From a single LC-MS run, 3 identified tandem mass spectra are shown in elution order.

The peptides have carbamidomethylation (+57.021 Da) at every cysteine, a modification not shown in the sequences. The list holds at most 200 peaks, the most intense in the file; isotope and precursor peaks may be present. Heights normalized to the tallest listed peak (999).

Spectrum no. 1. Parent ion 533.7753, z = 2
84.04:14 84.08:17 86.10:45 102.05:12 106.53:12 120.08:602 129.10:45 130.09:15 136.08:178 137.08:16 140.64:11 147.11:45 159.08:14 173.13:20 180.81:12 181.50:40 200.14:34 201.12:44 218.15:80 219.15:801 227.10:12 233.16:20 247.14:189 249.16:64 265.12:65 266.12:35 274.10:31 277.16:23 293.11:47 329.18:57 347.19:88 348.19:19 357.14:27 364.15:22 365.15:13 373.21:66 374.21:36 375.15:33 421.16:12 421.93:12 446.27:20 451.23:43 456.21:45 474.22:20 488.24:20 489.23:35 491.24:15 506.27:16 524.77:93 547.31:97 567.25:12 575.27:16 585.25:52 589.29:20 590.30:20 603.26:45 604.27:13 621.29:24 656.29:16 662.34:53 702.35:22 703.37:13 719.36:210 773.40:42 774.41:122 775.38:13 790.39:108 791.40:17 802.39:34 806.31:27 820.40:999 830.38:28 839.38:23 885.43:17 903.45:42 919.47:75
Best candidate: FVTGDTVEAK
Estimated probability: 0.99
Not ruled out: -
Monoisotopic mass: 1065.5342 Da; Error: +1.7 ppm; Bonds covered: 9 of 9; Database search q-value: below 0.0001; Taxon: Toxoplasma gondii
Ions assigned: 84.04 is imm(E-H2O) | 84.08 is imm(K-NH3) | 102.05 is imm(E) | 120.08 is imm(F) | 129.10 is y1-H2O | 130.09 is y1-NH3 | 147.11 is y1 | 159.08 is internal-TG | 200.14 is y2-H2O | 201.12 is y2-NH3 | 218.15 is y2 | 219.15 is a2 | 247.14 is b2 | 274.10 is internal-TGD | 329.18 is y3-H2O | 347.19 is y3 | 348.19 is y3 M+1 | 375.15 is internal-TGDT | 446.27 is y4 | 451.23 is y9-H2O 2+ | 524.77 is prec-H2O 2+ | 547.31 is y5 | 621.29 is b6 | 662.34 is y6 | 719.36 is y7 | 802.39 is y8-H2O | 820.40 is y8 | 919.47 is y9
Looks chimeric with: YEAITDPEK (2+), giving 293.11 is b2 | 364.15 is b3 | 373.21 is y3 | 488.24 is y4 | 589.29 is y5 | 773.40 is y7

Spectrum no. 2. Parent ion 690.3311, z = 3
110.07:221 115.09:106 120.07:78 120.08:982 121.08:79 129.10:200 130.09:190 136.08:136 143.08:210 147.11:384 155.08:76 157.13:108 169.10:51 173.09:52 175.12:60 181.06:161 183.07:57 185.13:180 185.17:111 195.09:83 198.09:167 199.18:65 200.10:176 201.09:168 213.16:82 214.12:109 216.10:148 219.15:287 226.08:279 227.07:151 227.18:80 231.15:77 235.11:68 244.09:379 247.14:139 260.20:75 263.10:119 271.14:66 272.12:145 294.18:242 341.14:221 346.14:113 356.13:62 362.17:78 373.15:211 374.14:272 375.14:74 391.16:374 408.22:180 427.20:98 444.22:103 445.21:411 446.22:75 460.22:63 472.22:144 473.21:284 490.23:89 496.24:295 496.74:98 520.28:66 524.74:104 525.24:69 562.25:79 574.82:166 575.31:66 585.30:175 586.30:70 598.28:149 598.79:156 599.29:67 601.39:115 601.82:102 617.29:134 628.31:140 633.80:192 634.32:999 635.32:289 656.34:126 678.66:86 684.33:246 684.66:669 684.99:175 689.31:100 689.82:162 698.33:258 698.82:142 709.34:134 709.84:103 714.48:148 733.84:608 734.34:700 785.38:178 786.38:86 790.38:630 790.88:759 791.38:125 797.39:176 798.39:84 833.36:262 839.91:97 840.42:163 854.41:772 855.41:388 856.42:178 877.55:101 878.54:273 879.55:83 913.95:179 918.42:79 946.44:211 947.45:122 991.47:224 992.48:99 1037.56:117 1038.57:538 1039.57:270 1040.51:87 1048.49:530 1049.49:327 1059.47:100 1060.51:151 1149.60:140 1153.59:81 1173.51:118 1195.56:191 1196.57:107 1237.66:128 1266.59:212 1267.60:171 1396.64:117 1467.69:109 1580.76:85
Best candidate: QDFVLAEAFGHGYPENFK
Estimated probability: 0.99
Not ruled out: -
Monoisotopic mass: 2067.9690 Da; Error: +1.2 ppm; Bonds covered: 15 of 17; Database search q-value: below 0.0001; Taxon: Toxoplasma gondii
Ions assigned: 110.07 is imm(H) | 120.08 is imm(F) | 121.08 is imm(F) M+1 | 129.10 is y1-H2O | 130.09 is y1-NH3 | 136.08 is imm(Y) | 147.11 is y1 | 157.13 is internal-LA-CO | 173.09 is internal-AE-CO | 183.07 is internal-AE-H2O | 185.13 is internal-LA | 185.17 is internal-VL-CO | 195.09 is internal-GH | 201.09 is internal-AE | 213.16 is internal-VL | 216.10 is a2 | 219.15 is internal-FV-CO | 226.08 is b2-H2O | 227.07 is b2-NH3 | 235.11 is internal-DF-CO | 244.09 is b2 | 247.14 is internal-FV | 263.10 is internal-DF | 272.12 is internal-AEA | 294.18 is y2 | 341.14 is internal-PEN | 373.15 is b3-H2O | 374.14 is b3-NH3 | 375.14 is b3-NH3 M+1 | 391.16 is b3 | 408.22 is y3 | 472.22 is b4-H2O | 473.21 is b4-NH3 | 490.23 is b4 | 496.24 is y8 2+ | 496.74 is y8 2+ M+1 | 524.74 is y9 2+ | 525.24 is y9 2+ M+1 | 598.28 is y10 2+ | 598.79 is y10 2+ M+1 | 599.29 is y10 2+ M+2 | 617.29 is y5-NH3 | 633.80 is y11 2+ | 634.32 is y5 | 635.32 is y5 M+1 | 656.34 is b6-H2O | 684.33 is prec-H2O 3+ | 684.66 is prec-NH3 3+ | 684.99 is prec-NH3 3+ M+1 | 698.33 is y12 2+ | 709.34 is b13-H2O 2+ | 709.84 is b13-H2O 2+ M+1 | 733.84 is y13 2+ | 734.34 is y13 2+ M+1 | 785.38 is b7-H2O | 786.38 is b7-H2O M+1 | 790.38 is y14 2+ | 790.88 is y14 2+ M+1 | 791.38 is y14 2+ M+2 | 797.39 is y6 | 798.39 is y6 M+1 | 839.91 is y15 2+ | 840.42 is y15 2+ M+1 | 854.41 is y7 | 855.41 is y7 M+1 | 991.47 is y8 | 1048.49 is y9 | 1049.49 is y9 M+1 | 1060.51 is b10-H2O | 1195.56 is y10 | 1196.57 is y10 M+1 | 1266.59 is y11 | 1267.60 is y11 M+1

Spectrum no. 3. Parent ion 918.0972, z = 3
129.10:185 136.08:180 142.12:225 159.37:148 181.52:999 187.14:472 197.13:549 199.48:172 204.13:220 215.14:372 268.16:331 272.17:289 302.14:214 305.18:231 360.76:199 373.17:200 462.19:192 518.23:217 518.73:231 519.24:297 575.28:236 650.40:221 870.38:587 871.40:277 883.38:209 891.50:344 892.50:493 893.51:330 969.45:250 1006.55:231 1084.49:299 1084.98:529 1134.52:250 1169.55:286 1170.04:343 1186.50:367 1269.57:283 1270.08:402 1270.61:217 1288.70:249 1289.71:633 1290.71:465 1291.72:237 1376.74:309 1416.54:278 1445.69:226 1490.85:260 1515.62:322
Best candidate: LTAEAVASMIHIVDDGCVGNCSFTGK
Estimated probability: 0.90
Not ruled out: -
Monoisotopic mass: 2751.2666 Da; Error: +1.1 ppm; Bonds covered: 11 of 25; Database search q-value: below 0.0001
Ions assigned: 129.10 is y1-H2O | 187.14 is a2 | 197.13 is b2-H2O | 204.13 is y2 | 215.14 is b2 | 268.16 is b3-H2O | 305.18 is y3 | 373.17 is internal-TAEA | 870.38 is y8 | 883.38 is y16 2+ | 969.45 is y9 | 1084.49 is y20 2+ | 1169.55 is y22 2+ | 1170.04 is y22 2+ M+1 | 1186.50 is y11 | 1269.57 is y24 2+ | 1416.54 is y13 | 1515.62 is y14

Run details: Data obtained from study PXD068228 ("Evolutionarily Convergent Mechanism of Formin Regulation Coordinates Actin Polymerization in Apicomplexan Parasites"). Material from Toxoplasma gondii ME49 was analysed. Conditions of this sample: strain: ME49; extract: in-gel tryptic digest. The sample was digested using trypsin. Source instrument: Orbitrap Eclipse.